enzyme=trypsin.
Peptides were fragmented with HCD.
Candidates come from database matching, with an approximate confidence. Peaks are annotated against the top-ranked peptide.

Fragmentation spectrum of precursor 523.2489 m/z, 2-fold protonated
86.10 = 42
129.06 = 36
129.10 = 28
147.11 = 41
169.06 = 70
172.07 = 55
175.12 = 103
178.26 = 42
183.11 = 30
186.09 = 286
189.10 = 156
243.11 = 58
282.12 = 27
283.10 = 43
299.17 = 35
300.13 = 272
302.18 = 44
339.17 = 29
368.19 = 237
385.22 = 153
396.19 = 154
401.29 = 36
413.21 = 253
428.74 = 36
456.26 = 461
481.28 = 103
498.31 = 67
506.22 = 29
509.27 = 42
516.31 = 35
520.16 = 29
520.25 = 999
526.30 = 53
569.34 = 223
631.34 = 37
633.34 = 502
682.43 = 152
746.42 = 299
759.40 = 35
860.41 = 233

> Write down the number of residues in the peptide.
The peptide has 9 residues.

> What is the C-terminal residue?
Arginine (R).

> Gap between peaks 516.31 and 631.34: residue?
That is a gap of 115.03, so it matches aspartate (D) (residue mass 115.03).

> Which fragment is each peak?
- 186.09: b(2)
- 300.13: b(3)
- 860.41: y(7)
- 175.12: y(1)
- 169.06: b(2)-17
- 498.31: y(4)-18
- 283.10: b(3)-17
- 86.10: L/I immonium
- 631.34: y(5)
- 401.29: y(3)
- 516.31: y(4)
- 282.12: b(3)-18

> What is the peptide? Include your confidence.
GQNDDDLIR
Match confidence: very high

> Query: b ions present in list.
b2 and b3.

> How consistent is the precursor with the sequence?
The mass error is -0.3 ppm, as the calculated m/z is 523.2491.

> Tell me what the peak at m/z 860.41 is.
Ion y(7) is the peak at m/z 860.41: the last 7 residues (NDDDLIR), charge 1+.

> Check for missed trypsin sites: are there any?
The peptide contains none.